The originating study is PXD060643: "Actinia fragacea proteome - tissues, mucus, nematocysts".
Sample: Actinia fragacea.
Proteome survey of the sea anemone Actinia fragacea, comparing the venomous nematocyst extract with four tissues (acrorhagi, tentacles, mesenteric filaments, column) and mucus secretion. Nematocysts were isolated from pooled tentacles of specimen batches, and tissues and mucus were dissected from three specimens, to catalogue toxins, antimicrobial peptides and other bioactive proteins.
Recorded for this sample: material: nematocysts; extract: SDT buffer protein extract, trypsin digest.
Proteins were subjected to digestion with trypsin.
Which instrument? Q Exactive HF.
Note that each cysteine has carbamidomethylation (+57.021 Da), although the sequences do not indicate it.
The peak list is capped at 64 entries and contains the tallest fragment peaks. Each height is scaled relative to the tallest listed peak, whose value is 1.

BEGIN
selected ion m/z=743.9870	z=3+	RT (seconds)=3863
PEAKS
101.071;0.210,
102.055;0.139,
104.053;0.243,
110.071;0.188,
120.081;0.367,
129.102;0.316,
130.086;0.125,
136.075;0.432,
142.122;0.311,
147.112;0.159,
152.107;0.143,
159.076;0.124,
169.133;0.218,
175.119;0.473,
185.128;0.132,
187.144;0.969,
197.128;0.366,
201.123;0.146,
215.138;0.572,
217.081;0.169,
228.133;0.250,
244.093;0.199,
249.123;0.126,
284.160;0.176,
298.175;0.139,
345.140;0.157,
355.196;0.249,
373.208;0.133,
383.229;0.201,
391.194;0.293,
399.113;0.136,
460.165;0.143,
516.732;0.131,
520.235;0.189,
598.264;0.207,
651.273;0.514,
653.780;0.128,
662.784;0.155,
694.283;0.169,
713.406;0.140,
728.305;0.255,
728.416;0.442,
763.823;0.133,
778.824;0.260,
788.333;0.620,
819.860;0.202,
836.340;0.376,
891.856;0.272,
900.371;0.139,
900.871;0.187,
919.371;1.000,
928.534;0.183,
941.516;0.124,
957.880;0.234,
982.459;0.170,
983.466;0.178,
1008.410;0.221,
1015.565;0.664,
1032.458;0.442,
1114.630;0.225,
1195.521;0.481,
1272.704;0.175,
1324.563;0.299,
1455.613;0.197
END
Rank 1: LTTDQDTMEYIMHMETDR - 0.99
Mods: none; Theoretical neutral mass: 2228.9388 Da; Precursor mass error: +0.2 ppm; Share of listed intensity explained: 64%; Bond coverage: 15 of 17; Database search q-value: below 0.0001
Marked peaks: immonium Q (101.07); immonium E (102.06); immonium M (104.05); immonium H (110.07); immonium Y (136.08); y1 (175.12); a2 (187.14); b2-H2O (197.13); b2 (215.14); internal-TD (217.08); internal-DQ (244.09); b3-H2O (298.18); internal-TDQ (345.14); y3 (391.19); internal-TDQD (460.17); y8^2 (516.73); y4 (520.24); y9^2 (598.26); y5 (651.27); y10-H2O^2 (653.78); y10^2 (662.78); y11^2 (728.31); y12^2 (778.82); y6 (788.33); y13^2 (836.34); y14-NH3^2 (891.86); y14^2 (900.37); y14^2 13C (900.87); y7 (919.37); y15^2 (957.88); y16^2 (1008.41); y8 (1032.46); y9 (1195.52); y10 (1324.56); y11 (1455.61)